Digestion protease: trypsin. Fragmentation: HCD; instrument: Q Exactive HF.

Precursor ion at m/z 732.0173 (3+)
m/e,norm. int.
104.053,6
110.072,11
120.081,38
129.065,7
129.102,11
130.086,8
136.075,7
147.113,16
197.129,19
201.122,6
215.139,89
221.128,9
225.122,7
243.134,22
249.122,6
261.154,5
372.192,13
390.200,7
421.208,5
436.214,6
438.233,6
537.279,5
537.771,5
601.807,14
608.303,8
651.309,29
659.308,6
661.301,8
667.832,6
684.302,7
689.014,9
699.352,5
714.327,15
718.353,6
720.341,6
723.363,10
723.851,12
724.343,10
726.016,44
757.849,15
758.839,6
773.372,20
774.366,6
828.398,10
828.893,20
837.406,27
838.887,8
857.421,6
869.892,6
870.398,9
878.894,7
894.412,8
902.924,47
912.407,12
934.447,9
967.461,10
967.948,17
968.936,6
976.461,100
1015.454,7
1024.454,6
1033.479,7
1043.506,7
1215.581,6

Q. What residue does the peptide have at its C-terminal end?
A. Residue: lysine (K).

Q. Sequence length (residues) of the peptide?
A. 17 residues long.

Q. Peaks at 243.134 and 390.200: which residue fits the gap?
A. Taking the difference yields 147.066, in agreement with phenylalanine (F), residue mass 147.068.

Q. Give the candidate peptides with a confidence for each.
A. EIFMQVEDERRHADQYK
Match probability: 0.99

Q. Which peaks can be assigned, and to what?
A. 104.053 [imm M] | 110.072 [imm H] | 120.081 [imm F] | 129.102 [y(1)-H2O] | 130.086 [y(1)-NH3] | 136.075 [imm Y] | 147.113 [y(1)] | 215.139 [a(2)] | 225.122 [b(2)-H2O] | 243.134 [b(2)] | 372.192 [b(3)-H2O] | 390.200 [b(3)] | 421.208 [y(3)-NH3] | 438.233 [y(3)] | 537.279 [y(8)++] | 601.807 [y(9)++] | 651.309 [y(15)+++] | 659.308 [y(10)++] | 723.851 [y(11)++] | 726.016 [p-H2O+++] | 773.372 [y(12)++] | 828.398 [y(13)-H2O++] | 828.893 [y(13)-NH3++] | 837.406 [y(13)++] | 869.892 [b(14)-H2O++] | 870.398 [b(14)-NH3++] | 878.894 [b(14)++] | 894.412 [y(14)-NH3++] | 902.924 [y(14)++] | 967.461 [y(15)-H2O++] | 967.948 [y(15)-NH3++] | 976.461 [y(15)++] | 1015.454 [b(16)-H2O++] | 1024.454 [b(16)++]